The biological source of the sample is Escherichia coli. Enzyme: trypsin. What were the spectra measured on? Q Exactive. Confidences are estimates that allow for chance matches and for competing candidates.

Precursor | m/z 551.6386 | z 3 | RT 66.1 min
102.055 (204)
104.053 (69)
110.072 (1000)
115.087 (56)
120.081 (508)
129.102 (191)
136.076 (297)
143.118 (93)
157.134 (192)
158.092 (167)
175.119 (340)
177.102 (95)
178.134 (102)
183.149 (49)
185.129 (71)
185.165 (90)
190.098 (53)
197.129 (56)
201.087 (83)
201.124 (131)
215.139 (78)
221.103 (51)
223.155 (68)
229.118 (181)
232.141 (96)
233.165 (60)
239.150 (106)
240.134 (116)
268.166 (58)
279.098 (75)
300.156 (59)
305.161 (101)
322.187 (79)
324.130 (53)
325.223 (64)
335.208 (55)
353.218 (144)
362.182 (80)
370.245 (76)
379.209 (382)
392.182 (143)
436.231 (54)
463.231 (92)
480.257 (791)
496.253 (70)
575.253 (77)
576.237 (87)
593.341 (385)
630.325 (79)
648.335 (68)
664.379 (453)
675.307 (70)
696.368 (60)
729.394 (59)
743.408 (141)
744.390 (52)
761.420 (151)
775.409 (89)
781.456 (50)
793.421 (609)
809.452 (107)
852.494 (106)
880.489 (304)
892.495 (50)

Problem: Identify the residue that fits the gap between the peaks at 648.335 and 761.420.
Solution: Subtraction gives 113.085, which matches the residue mass of leucine or isoleucine (L/I) (113.084).

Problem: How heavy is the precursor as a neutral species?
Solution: 1651.894 Da; that is (m/z − 1.00728) times 3.

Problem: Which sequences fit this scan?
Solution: QKIYDLVEAITGFR
Estimated confidence: confident
Lower-ranked matches: none close

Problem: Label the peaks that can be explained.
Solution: 480.257 y4, 793.421 y7, 120.081 b2-H2O 2+, 664.379 y6, 593.341 y5, 379.209 y3, 175.119 y1, 136.076 Y immonium, 102.055 E immonium, 157.134 int(AI-CO), 229.118 int(DL), 158.092 y1-NH3, 761.420 b6, 353.218 b3-NH3, 392.182 int(IYD), 743.408 b6-H2O, 201.124 int(DL-CO), 240.134 b2-NH3, 239.150 b2-H2O, 305.161 y2-NH3, 463.231 y4-NH3, 775.409 y7-H2O, 201.087 int(EA), 362.182 y3-NH3, 630.325 b5-H2O, 322.187 y2, 215.139 int(IT), 370.245 b3, 279.098 int(YD), 185.129 int(AI), 648.335 b5, 300.156 int(VEA), 197.129 int(IT-H2O), 744.390 b6-NH3, 892.495 y8

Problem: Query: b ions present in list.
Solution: b3, b5 and b6.

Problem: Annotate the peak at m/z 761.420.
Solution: m/z 761.420 is labelled b6, which refers to the first 6 residues (QKIYDL), charge 1+.

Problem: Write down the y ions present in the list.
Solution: y1, y2, y3, y4, y5, y6, y7 and y8.

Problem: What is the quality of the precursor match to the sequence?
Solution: Theory gives m/z 551.6384; the error is then +0.4 ppm.